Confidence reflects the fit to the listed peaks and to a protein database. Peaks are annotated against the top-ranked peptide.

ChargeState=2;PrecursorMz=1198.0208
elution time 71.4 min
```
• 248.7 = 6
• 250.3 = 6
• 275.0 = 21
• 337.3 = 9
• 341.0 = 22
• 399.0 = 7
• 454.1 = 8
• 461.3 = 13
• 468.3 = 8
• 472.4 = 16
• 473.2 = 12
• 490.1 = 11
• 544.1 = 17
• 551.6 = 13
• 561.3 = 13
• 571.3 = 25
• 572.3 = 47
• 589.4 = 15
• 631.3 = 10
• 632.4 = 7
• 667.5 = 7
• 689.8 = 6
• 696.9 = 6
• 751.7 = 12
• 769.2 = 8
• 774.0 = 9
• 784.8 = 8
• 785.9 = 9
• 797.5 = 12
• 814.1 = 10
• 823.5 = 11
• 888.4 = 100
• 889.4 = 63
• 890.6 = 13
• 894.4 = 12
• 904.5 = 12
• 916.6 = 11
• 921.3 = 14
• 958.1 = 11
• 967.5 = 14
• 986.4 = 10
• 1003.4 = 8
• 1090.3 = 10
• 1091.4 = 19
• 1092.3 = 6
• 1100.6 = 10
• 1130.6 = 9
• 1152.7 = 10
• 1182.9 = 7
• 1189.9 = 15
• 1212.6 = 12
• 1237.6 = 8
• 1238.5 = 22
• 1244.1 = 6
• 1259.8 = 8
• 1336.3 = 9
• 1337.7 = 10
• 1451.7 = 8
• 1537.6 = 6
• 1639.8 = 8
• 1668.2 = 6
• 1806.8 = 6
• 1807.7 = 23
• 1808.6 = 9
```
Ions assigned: y4 468.3; y5 +Y 631.3; y7 +PC(+57.02) 888.4; y8 +D 1003.4; y9 +S 1090.3; y10 +F 1237.6; y11 +V 1336.3; y13 +NS 1537.6; y13^2 769.2; y16 +PAT 1806.8; b4 490.1; b5 +V 589.4; y8-NH3 986.4; b4-H2O 472.4; b5-H2O 571.3; b5-NH3 572.3; a5 561.3; y7 M+1 889.4
Sequence: QSC(+57.02)NVPATNSVFSDPC(+57.02)YGTYK - 99%
PTMs: carbamidomethylation on C3 and carbamidomethylation on C16
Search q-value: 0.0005
Neutral mass: 2394.027 Da

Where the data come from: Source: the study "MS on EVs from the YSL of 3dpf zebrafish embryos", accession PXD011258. The origin of the sample is Danio rerio. Sample details: material: extracellular vesicles. Digestion was done with trypsin. Acquisition details: instrument LTQ Orbitrap, fragmentation HCD. The fragment scans are low resolution (about ±0.5 m/z).